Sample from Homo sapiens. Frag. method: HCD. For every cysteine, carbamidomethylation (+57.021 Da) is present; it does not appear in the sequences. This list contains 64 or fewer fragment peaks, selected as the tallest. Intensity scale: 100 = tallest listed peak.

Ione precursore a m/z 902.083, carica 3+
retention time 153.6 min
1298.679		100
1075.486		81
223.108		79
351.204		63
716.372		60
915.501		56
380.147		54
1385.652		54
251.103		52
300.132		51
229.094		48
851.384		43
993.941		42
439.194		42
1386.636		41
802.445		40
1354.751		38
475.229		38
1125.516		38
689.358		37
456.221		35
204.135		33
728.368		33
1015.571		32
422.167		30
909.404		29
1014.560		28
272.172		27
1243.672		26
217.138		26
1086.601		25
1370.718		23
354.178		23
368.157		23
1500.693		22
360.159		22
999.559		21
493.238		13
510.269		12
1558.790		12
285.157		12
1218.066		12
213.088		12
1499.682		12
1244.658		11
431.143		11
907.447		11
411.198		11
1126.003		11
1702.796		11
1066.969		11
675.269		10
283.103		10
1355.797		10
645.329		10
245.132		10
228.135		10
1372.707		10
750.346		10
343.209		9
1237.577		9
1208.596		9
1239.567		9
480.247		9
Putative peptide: GVNNAVYGIDAMNPSSRDDFTEFGK
How sure: fairly high
Modified residues: none | Molecular formula: C116H174N32O41S | Backbone bonds with an ion: 8 of 24 | Species: Homo sapiens | Order not fixed by the main ion series: G1-A5, Y7-D10, A11-M12, N13-D19, F20-T21, G24-K25
Labelled peaks:
1298.679		100 <unassigned>
1075.486		81 <y19^2>
223.108		79 <unassigned>
351.204		63 <y3>
716.372		60 <unassigned>
915.501		56 <unassigned>
380.147		54 <unassigned>
1385.652		54 <unassigned>
251.103		52 <unassigned>
300.132		51 <int(NNA)>
229.094		48 <unassigned>
851.384		43 <y15^2>
993.941		42 <unassigned>
439.194		42 <b5-NH3>
1386.636		41 <unassigned>
802.445		40 <unassigned>
1354.751		38 <unassigned>
475.229		38 <unassigned>
1125.516		38 <unassigned>
689.358		37 <unassigned>
456.221		35 <b5>
204.135		33 <y2>
728.368		33 <y6>
1015.571		32 <unassigned>
422.167		30 <unassigned>
909.404		29 <unassigned>
1014.560		28 <unassigned>
272.172		27 <unassigned>
1243.672		26 <unassigned>
217.138		26 <unassigned>
1086.601		25 <unassigned>
1370.718		23 <unassigned>
354.178		23 <unassigned>
368.157		23 <b4-NH3>
1500.693		22 <unassigned>
360.159		22 <unassigned>
999.559		21 <unassigned>
493.238		13 <unassigned>
510.269		12 <unassigned>
1558.790		12 <unassigned>
285.157		12 <int(NAV)>
1218.066		12 <unassigned>
213.088		12 <unassigned>
1499.682		12 <y13>
1244.658		11 <unassigned>
431.143		11 <unassigned>
907.447		11 <unassigned>
411.198		11 <unassigned>
1126.003		11 <unassigned>
1702.796		11 <unassigned>
1066.969		11 <y19-NH3^2>
675.269		10 <unassigned>
283.103		10 <unassigned>
1355.797		10 <unassigned>
645.329		10 <unassigned>
245.132		10 <unassigned>
228.135		10 <unassigned>
1372.707		10 <unassigned>
750.346		10 <y13^2>
343.209		9 <unassigned>
1237.577		9 <unassigned>
1208.596		9 <unassigned>
1239.567		9 <unassigned>
480.247		9 <y4>